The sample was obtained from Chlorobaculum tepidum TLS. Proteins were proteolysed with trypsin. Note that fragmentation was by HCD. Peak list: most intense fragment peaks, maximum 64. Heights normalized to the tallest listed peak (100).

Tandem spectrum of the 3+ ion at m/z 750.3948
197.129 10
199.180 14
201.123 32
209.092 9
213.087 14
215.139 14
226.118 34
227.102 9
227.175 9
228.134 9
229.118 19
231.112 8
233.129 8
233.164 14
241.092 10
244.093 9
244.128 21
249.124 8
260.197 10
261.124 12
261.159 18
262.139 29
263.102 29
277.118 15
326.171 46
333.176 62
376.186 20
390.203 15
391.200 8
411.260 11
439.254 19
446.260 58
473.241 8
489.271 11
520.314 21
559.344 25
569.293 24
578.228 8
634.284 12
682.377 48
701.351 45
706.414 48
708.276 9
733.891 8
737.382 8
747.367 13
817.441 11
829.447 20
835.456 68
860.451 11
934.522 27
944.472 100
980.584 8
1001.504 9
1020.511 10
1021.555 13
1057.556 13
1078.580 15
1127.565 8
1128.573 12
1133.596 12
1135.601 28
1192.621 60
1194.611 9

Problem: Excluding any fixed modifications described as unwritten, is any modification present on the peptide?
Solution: No, none.

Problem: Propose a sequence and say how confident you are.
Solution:
1. DKPDLLFDIGGGSVEFIIADK	secure

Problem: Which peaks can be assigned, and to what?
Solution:
internal-LL-CO 199.180
internal-DL-CO 201.123
internal-PD 213.087
b2-H2O 226.118
b2-NH3 227.102
internal-LL 227.175
internal-IGG 228.134
internal-DL 229.118
internal-LF-CO 233.164
b2 244.128
internal-EF-CO 249.124
internal-LF 261.159
y2 262.139
internal-FD 263.102
internal-EF 277.118
internal-PDL 326.171
y3 333.176
internal-LFD 376.186
internal-EFI 390.203
internal-PDLL 439.254
y4 446.260
internal-DLLF 489.271
y5 559.344
b5 569.293
b6 682.377
internal-PDLLFD 701.351
y6 706.414
y7-H2O 817.441
b7 829.447
y7 835.456
y8 934.522
b8 944.472
y9 1021.555
b9 1057.556
y10 1078.580
y11 1135.601
y12 1192.621

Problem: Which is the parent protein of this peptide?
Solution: Exopolyphosphatase, putative (CT1713, Q8KBS0), residues 135 to 155.

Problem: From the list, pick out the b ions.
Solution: b2, b5, b6, b7, b8 and b9.